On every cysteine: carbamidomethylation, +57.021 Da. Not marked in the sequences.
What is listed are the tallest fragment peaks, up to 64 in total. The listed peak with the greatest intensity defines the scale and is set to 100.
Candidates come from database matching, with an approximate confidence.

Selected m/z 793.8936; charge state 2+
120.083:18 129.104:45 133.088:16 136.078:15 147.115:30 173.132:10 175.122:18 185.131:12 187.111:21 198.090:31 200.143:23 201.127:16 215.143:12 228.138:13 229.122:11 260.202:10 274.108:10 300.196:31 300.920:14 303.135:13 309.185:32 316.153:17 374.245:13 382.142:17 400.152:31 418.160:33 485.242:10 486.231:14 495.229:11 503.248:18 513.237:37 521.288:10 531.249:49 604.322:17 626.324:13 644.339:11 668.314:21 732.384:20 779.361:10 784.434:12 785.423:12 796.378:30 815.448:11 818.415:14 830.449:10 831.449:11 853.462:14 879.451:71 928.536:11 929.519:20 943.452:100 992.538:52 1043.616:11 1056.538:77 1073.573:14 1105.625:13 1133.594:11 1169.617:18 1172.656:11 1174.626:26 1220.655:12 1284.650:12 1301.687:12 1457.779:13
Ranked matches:
1) GSASDIIFQM[Oxidation]M[Oxidation]GGLK (prob. 0.99)
PTMs: oxidation on M10 and oxidation on M11; Chemical formula: C67H111N17O23S2; Error: +15.5 ppm; Backbone bonds with an ion: 10 of 14; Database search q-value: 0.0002; Species: Carnobacterium divergens
Labelled peaks: 943.452 [y8], 1056.538 [y9], 879.451 [y8-CH4SO], 992.538 [y9-CH4SO], 531.249 [b6], 129.104 [y1-H2O], 513.237 [b6-H2O], 418.160 [b5], 400.152 [b5-H2O], 300.196 [y3-NH3], 198.090 [b3-H2O], 147.115 [y1], 796.378 [y7], 668.314 [y6], 732.384 [y7-CH4SO], 120.083 [immonium F], 1169.617 [y10], 316.153 [int. SDI], 604.322 [y6-CH4SO], 201.127 [int. DI-CO], 303.135 [b4], 1105.625 [y10-CH4SO], 626.324 [b7-H2O], 374.245 [y4], 228.138 [int. GGL], 1220.655 [y11-CH4SO], 1284.650 [y11], 644.339 [b7], 229.122 [int. DI], 260.202 [y2], 274.108 [int. ASD], 521.288 [y5], 779.361 [y7-NH3]

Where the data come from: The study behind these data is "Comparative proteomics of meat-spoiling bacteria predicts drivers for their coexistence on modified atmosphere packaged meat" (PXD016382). The sample: material: bacterial cells; medium: meat simulation medium; time: exponential growth phase. The proteins had been digested by trypsin. The measurements used Q Exactive HF-X as the mass spectrometer and HCD for fragmentation.